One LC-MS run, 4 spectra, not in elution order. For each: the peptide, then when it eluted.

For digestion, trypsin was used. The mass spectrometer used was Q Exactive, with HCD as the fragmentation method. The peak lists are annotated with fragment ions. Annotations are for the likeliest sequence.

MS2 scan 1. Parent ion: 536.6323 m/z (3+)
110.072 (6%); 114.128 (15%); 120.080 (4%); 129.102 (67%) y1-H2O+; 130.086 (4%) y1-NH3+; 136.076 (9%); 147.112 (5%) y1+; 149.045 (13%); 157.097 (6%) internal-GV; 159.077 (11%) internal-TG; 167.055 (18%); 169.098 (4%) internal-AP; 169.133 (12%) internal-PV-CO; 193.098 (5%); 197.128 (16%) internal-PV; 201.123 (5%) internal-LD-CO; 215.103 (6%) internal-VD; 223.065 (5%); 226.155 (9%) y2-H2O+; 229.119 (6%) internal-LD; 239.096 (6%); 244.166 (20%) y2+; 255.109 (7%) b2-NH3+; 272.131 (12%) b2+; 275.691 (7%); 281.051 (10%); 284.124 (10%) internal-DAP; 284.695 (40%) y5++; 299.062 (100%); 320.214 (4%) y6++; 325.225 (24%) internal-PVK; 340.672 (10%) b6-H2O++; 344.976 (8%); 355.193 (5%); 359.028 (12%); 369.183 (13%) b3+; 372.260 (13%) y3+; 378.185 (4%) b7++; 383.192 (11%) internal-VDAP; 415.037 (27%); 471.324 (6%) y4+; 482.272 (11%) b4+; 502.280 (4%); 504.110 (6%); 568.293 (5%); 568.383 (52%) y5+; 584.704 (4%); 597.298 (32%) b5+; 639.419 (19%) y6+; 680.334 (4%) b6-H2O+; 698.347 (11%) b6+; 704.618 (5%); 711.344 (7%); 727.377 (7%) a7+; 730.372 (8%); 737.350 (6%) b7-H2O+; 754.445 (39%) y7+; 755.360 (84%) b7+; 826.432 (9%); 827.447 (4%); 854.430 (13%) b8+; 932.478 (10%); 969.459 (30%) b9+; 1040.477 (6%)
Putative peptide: DRPLDTGVDAPVKPK, 99%
Recorded at 20.3 min

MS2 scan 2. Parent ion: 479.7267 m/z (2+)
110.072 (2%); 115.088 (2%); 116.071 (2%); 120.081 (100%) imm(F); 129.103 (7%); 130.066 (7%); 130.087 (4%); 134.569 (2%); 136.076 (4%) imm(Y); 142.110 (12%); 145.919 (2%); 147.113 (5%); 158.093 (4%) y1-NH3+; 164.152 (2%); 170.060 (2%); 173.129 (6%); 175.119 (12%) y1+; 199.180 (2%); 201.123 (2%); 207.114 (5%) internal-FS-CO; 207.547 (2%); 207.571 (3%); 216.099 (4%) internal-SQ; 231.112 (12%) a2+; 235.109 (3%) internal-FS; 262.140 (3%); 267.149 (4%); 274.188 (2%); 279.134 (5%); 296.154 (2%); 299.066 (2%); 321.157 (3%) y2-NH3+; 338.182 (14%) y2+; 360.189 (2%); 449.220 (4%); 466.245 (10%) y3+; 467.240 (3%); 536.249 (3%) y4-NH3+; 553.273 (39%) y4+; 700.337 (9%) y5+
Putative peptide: [Gln->pyro-Glu]-QFFSQYR, 99%
Recorded at 45.6 min

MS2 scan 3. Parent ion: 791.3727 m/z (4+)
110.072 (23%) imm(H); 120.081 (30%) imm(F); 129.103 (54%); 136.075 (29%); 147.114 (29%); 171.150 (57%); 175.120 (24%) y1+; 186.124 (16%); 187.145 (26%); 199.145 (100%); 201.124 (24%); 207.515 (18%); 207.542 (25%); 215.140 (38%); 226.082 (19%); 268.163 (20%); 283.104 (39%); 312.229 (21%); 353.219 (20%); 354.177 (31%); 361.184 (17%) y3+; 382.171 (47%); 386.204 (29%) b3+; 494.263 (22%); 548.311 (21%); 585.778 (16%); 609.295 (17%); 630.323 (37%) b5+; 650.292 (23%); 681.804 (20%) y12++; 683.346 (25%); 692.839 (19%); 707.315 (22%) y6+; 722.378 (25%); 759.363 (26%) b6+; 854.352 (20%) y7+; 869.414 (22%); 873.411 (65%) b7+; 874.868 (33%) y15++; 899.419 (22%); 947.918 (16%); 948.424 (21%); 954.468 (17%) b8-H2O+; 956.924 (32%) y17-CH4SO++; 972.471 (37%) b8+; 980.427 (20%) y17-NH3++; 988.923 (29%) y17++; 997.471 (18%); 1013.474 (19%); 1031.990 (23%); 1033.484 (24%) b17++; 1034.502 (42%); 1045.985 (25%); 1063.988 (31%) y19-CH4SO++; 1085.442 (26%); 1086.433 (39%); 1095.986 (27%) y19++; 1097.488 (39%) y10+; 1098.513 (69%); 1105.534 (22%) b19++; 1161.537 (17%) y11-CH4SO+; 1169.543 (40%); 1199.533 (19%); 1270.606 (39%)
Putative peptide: KQEPFENVTLDIEEQHQGSVM[Oxidation]QAM[Oxidation]GER, 99%
Recorded at 35.9 min

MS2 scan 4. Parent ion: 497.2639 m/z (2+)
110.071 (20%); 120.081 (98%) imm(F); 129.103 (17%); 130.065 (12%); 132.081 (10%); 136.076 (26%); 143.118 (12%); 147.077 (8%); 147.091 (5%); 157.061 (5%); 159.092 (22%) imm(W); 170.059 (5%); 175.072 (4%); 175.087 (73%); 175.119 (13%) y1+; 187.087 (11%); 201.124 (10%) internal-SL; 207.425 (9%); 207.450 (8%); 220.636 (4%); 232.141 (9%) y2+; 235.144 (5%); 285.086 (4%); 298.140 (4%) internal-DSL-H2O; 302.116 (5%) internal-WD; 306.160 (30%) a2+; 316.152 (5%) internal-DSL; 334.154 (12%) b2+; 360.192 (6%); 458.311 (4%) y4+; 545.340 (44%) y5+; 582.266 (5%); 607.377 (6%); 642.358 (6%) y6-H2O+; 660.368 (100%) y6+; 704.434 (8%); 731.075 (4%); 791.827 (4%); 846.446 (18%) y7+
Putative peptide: FWDSLLGR, 99%
Recorded at 49.2 min